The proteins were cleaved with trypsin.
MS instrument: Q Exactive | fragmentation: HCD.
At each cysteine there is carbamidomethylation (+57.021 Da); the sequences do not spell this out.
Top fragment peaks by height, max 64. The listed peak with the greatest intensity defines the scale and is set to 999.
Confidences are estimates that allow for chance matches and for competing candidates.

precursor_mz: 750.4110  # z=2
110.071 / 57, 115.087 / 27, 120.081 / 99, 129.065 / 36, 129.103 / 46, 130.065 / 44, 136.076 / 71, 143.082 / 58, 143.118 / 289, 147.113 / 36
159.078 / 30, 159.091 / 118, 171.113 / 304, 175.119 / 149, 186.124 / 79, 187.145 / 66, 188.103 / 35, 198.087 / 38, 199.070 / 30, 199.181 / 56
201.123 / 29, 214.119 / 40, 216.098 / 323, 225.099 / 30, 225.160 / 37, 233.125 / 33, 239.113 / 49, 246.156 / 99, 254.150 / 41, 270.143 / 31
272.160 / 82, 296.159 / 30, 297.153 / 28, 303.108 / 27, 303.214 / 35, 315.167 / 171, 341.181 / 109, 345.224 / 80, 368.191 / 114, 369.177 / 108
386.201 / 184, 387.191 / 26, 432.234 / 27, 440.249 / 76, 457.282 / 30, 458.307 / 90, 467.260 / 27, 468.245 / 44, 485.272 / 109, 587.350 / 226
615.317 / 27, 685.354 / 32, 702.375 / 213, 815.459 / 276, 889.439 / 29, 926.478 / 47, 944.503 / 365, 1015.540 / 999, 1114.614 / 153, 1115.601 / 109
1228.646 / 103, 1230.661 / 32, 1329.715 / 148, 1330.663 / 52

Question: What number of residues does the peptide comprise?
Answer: 14 residues in total.

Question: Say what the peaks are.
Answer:
175.119  y1 +R
246.156  y2 +A
345.224  y3 +V
458.307  y4 +L
587.350  y5 +E
702.375  y6 +N(+0.98)
815.459  y7 +L
944.503  y8 +E
1015.540  y9 +A
1114.614  y10 +V
1228.646  y11 +N
171.113  b2 +AV
272.160  b3 +T
386.201  b4 +N
485.272  b5 +V
685.354  b7 +AE
254.150  b3-H2O
368.191  b4-H2O
369.177  b4-NH3
467.260  b5-H2O
468.245  b5-NH3
143.118  a2
186.124  int(NV-CO)
188.103  int(TN-CO)
198.087  int(TN-H2O)
201.123  int(VT)
214.119  int(NV)
216.098  int(TN)
297.153  int(VTN-H2O)
315.167  int(VTN)

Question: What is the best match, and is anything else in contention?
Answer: AVTNVAELN(+0.98)ELVAR [near certain, 99%]

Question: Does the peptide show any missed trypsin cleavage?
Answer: No site was missed.

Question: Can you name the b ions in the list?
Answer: b2, b3, b4, b5 and b7.

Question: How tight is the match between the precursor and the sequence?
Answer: Error in ppm: +5.5 (calculated m/z 750.4068).